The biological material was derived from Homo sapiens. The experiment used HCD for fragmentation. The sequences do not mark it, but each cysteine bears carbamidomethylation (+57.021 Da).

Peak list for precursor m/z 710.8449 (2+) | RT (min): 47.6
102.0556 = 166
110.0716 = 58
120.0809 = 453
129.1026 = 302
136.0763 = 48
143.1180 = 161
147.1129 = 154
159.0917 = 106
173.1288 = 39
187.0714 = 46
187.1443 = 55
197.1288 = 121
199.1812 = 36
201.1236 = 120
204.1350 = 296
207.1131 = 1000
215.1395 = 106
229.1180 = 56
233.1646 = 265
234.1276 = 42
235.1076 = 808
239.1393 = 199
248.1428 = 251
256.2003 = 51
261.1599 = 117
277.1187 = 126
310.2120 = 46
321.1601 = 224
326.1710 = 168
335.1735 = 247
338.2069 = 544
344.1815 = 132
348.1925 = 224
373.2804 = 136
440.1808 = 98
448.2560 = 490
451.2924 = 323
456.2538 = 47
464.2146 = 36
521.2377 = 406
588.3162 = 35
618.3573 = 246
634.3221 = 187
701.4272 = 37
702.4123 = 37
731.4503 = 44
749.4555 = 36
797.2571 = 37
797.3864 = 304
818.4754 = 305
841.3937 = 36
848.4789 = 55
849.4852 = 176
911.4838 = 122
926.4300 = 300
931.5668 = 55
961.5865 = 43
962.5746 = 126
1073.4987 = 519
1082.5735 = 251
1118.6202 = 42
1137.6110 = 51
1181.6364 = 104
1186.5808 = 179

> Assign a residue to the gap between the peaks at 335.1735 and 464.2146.
The interval measures 129.0411 and matches glutamate (E), residue mass 129.0426.

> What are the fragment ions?
102.0556 → imm. E
120.0809 → imm. F
129.1026 → y1-H2O
136.0763 → imm. Y
147.1129 → y1
187.0714 → internal-GE
204.1350 → y2
207.1131 → a2
233.1646 → internal-FL-CO
235.1076 → b2
261.1599 → internal-FL
277.1187 → internal-FE
335.1735 → y3
348.1925 → b3
440.1808 → internal-FEY
464.2146 → y4
521.2377 → y5
634.3221 → y6
797.3864 → y7
926.4300 → y8
1073.4987 → y9
1186.5808 → y10

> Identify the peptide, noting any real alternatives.
SFLFEYIGEMGK (confidence 0.99)

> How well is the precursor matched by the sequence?
A theoretical m/z of 710.8445 puts the error at +0.6 ppm.

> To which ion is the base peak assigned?
m/z 207.1131 = a2; the first 2 residues (SF), charge 1+, minus CO.